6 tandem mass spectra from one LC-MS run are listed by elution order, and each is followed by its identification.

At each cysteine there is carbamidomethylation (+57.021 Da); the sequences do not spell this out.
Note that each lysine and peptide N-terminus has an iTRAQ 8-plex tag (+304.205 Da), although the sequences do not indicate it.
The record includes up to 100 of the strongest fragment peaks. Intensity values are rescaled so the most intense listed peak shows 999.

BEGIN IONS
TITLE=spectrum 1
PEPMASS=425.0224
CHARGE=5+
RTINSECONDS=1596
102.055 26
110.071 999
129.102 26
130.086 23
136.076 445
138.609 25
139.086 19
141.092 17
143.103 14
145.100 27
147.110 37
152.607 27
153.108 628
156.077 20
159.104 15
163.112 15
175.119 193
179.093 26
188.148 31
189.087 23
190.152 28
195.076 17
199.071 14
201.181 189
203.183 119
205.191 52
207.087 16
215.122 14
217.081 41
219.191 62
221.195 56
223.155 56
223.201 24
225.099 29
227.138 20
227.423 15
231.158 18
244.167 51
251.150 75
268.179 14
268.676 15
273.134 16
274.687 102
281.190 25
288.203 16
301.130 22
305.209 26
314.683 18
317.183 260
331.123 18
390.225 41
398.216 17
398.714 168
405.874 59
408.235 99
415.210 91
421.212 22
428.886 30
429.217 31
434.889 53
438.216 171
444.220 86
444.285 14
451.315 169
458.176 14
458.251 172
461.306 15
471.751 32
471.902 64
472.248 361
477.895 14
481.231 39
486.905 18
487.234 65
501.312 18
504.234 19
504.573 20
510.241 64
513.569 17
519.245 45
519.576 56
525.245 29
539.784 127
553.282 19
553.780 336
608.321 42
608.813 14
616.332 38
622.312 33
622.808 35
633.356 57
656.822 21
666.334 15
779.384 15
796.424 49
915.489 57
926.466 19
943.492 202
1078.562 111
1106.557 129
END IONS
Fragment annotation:
mz,ion
451.32,y1 +K
274.69,y2++ +P
461.31,b1 +R
231.16,b1++
633.36,b3 +GD
317.18,b3++
796.42,b4 +Y
398.71,b4++
943.49,b5 +F
472.25,b5++
1106.56,b6 +Y
553.78,b6++
622.31,b7++ +H
415.21,b7+++
444.22,b8+++ +S
487.23,b9+++ +E
525.25,b10+++ +N
501.31,b2-NH3
616.33,b3-NH3
779.38,b4-NH3
926.47,b5-NH3
656.82,b8-H2O++
915.49,a5
1078.56,a6
189.09,SE-CO internal
199.07,SE-H2O internal
207.09,HS-H2O internal
217.08,SE internal
225.10,HS internal
273.13,YH-CO internal
301.13,YH internal
331.12,SEN internal
102.06,imm E
110.07,imm H
136.08,imm Y
305.21,whole tag
622.81,b7++ isotope
Shortlist:
#1 RGDYFYHSENPK (0.99)
From protein: Transmembrane protein 43 (TMEM43, A0A8C2S8J4) | Precursor neutral mass: 2120.076 Da | Order not fixed by the main ion series: G2-D3

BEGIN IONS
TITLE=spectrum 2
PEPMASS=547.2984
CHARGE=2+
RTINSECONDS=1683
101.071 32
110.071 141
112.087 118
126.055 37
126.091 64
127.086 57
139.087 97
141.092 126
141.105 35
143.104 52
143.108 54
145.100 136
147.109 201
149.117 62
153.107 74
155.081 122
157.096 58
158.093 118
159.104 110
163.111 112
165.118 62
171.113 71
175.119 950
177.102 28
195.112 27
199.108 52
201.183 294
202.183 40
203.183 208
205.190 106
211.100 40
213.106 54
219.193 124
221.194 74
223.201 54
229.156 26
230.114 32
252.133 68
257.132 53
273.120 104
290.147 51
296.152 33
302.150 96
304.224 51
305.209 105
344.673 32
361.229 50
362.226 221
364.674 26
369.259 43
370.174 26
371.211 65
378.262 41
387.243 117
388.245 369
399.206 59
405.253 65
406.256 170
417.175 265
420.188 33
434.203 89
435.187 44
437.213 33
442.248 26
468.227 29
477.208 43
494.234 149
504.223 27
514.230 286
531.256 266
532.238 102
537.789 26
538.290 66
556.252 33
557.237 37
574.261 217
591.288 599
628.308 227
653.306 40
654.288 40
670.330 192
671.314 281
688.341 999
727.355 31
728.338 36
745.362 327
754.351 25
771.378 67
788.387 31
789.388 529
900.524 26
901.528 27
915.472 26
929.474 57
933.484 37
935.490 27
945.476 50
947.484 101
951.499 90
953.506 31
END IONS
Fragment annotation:
mz,ion
175.12,y1 +R
290.15,y2 +D
437.21,y3 +F
494.23,y4 +G
591.29,y5 +P
296.15,y5++
688.34,y6 +P
344.67,y6++
406.26,b1 +T
158.09,y1-NH3
273.12,y2-NH3
420.19,y3-NH3
477.21,y4-NH3
574.26,y5-NH3
670.33,y6-H2O
671.31,y6-NH3
378.26,a1
538.29,precursor-H2O++
252.13,PPG internal
302.15,PGF internal
399.21,PPGF internal
417.18,PGFD internal
514.23,PPGFD internal
112.09,imm R-NH3
Shortlist:
#1 TPPGFDR (0.99)
Precursor neutral mass: 1092.582 Da | Order not fixed by the main ion series: none

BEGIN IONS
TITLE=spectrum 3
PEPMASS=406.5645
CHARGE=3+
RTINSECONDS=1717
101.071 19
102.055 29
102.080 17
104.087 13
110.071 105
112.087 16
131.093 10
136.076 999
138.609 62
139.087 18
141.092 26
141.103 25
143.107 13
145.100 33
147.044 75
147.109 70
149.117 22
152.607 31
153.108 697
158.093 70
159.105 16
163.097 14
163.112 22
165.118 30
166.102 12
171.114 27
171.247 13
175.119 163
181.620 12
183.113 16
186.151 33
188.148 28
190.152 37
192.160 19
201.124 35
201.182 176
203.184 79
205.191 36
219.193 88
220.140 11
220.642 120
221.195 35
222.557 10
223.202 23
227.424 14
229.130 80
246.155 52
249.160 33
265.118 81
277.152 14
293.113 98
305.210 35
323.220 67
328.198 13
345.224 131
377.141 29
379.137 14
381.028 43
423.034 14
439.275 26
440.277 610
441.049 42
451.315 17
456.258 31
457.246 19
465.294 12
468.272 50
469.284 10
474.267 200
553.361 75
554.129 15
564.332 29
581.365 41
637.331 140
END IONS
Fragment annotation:
mz,ion
175.12,y1 +R
246.16,y2 +A
345.22,y3 +V
474.27,y4 +E
637.33,y5 +Y
468.27,b1 +Y
581.37,b2 +L
158.09,y1-NH3
229.13,y2-NH3
328.20,y3-NH3
456.26,y4-H2O
457.25,y4-NH3
440.28,a1
553.36,a2
171.11,VA internal
249.16,LY-CO internal
265.12,YE-CO internal
277.15,LY internal
293.11,YE internal
102.06,imm E
112.09,imm R-NH3
136.08,imm Y
305.21,whole tag
Shortlist:
#1 YLYEVAR (0.99)
Precursor neutral mass: 1216.672 Da | Order not fixed by the main ion series: none

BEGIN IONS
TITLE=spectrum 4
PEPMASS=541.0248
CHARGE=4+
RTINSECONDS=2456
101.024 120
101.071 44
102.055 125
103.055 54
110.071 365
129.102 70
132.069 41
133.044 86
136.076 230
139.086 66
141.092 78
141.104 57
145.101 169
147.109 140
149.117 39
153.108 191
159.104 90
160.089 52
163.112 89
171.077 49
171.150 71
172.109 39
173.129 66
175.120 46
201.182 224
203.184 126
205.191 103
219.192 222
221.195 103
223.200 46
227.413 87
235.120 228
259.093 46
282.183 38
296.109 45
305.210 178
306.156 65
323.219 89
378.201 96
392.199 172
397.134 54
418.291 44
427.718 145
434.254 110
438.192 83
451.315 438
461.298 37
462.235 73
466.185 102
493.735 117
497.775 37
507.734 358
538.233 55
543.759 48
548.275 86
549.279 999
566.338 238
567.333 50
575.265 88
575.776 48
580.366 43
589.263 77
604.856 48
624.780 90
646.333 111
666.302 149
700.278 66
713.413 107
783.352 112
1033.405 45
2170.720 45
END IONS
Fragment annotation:
mz,ion
451.32,y1 +K
566.34,y2 +D
713.41,y3 +F
434.25,b1 +E
549.28,b2 +D
646.33,b3 +P
392.20,b4++ +H
427.72,b5++ +A
507.73,b6++ +C
589.26,b7++ +Y
624.78,b8++ +A
666.30,b9-H2O++
306.16,PHA internal
466.19,PHAC internal
102.06,imm E
110.07,imm H
133.04,imm C(cam)
136.08,imm Y
305.21,whole tag
Shortlist:
#1 EDPHACYATVFDK (0.99)
Precursor neutral mass: 2160.070 Da | Order not fixed by the main ion series: T9-V10

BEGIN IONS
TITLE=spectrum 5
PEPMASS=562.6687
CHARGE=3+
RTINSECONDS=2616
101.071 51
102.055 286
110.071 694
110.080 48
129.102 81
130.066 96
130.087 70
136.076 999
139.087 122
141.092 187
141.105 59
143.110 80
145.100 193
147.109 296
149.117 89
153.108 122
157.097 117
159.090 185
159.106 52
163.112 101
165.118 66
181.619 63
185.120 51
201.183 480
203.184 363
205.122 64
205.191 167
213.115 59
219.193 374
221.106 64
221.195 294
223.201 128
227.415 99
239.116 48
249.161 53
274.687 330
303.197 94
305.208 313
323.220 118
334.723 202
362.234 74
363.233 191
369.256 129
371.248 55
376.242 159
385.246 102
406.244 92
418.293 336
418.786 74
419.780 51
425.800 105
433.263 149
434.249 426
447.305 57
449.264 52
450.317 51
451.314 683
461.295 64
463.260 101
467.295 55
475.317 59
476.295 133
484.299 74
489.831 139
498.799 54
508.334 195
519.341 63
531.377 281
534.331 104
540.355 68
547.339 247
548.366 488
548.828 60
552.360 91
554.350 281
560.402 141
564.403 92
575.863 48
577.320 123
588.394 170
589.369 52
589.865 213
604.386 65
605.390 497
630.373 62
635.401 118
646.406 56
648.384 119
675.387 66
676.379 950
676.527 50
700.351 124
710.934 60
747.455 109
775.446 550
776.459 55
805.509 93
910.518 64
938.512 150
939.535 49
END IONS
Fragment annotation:
mz,ion
451.31,y1 +K
548.37,y2 +P
274.69,y2++
635.40,y3 +S
434.25,b1 +E
547.34,b2 +L
676.38,b3 +E
775.45,b4 +V
938.51,b5 +Y
519.34,a2
648.38,a3
747.46,a4
910.52,a5
102.06,imm E
136.08,imm Y
305.21,whole tag
Shortlist:
#1 ELEVYISPK (0.99)
Precursor neutral mass: 1684.984 Da | Order not fixed by the main ion series: none

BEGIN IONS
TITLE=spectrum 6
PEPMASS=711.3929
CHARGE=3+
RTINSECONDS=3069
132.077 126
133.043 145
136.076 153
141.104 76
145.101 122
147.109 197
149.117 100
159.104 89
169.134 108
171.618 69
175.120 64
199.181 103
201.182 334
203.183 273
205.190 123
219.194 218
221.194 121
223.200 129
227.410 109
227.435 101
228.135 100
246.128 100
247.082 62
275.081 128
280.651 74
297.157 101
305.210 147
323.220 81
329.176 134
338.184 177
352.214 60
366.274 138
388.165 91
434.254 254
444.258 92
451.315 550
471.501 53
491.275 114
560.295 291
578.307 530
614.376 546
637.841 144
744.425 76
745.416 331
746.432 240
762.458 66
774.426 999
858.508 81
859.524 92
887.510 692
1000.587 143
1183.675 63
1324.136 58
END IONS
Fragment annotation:
mz,ion
451.32,y1 +K
614.38,y2 +Y
745.42,y3 +M
858.51,y4 +L
434.25,b1 +E
491.28,b2 +G
578.31,b3 +S
774.43,b5 +PV
887.51,b6 +L
1000.59,b7 +L
560.30,b3-H2O
746.43,a5
228.14,LN internal
247.08,NC-CO internal
275.08,NC internal
388.17,LNC internal
133.04,imm C(cam)
136.08,imm Y
305.21,whole tag
Shortlist:
#1 EGSPVLLNCLMYK (0.99)
Precursor neutral mass: 2131.157 Da | Order not fixed by the main ion series: P4-V5, N8-C9

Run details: The sample was sourced from Capra hircus. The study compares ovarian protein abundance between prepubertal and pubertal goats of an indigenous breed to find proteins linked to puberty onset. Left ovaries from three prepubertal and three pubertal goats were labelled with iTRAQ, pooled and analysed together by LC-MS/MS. Sample details: strain: Anhui white goat; material: ovary; itraq mix: prepubertal and pubertal ovaries. The enzyme used for digestion was trypsin. Analysis was carried out on Q Exactive HF.